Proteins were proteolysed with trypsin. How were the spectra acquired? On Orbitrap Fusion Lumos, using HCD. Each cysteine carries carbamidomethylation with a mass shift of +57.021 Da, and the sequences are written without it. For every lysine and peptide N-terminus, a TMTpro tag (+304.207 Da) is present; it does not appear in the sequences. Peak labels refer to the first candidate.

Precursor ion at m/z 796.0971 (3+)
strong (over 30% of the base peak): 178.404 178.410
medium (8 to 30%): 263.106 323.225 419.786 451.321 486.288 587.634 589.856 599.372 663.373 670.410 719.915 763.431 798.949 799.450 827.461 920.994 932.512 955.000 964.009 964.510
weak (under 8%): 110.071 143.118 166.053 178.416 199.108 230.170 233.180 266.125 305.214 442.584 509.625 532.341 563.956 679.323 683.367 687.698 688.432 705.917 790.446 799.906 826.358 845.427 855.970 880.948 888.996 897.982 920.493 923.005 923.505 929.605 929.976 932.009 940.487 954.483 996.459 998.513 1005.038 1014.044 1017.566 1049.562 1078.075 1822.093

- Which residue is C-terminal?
  T = threonine.

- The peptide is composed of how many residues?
  Length: 18 residues.

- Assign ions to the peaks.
  - b2++ +TK, 419.786
- b4++ +PQ, 532.341
- b5++ +D, 589.856
- b6++ +M[Oxidation], 663.373
- b7++ +I, 719.915
- b8++ +S, 763.431
- b9++ +A, 798.949
- b10++ +G, 827.461
- b11++ +G, 855.970
- b12++ +E, 920.493
- b13++ +S, 964.009
- b13-H2O++, 955.000
- b14-NH3++, 1005.038
- whole tag, 305.214
- b9++ M+1, 799.450
- b12++ M+1, 920.994
- b13++ M+1, 964.510

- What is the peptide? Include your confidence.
    TKPQDM[Oxidation]ISAGGESVAGIT | secure, 99%

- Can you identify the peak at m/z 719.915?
  m/z 719.915 is b7++: the first 7 residues (TKPQDMI), charge 2+.

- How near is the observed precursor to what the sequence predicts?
  Theory gives m/z 796.0975; the error is then -0.5 ppm.

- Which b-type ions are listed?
  b2, b4, b5, b6, b7, b8, b9, b10, b11, b12 and b13.